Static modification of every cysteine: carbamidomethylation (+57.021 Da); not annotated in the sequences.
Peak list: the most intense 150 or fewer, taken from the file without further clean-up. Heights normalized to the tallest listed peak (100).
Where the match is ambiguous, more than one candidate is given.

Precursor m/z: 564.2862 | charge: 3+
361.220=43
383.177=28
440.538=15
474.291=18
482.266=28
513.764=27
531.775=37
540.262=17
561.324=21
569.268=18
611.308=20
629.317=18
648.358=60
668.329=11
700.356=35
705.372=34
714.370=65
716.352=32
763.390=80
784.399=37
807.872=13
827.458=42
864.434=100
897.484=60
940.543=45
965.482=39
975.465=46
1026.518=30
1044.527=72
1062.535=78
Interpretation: AVETVEPTTDSSIVDK
How sure: 90%
Mods: none
Mass error: +3.5 ppm
Matched intensity: 49%
Cleavages seen: 7 of 15
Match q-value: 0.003
Peak labels:
y8: 864.43
y7: 763.39
y10: 1062.54
y10-H2O: 1044.53
y6: 648.36
y9: 965.48
y10^2+: 531.78
b5-H2O: 482.27
y5: 561.32
b6-H2O: 611.31
y4: 474.29
b6: 629.32

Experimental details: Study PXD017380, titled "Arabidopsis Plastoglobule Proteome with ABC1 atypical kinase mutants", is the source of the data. The specimen is from Arabidopsis thaliana. Conditions of this sample: strain: Col-0; time: 2.5 weeks growth; medium: soil, 16 hour photoperiod. Proteolysis was carried out with trypsin. Tandem mass spectra were obtained on Q Exactive.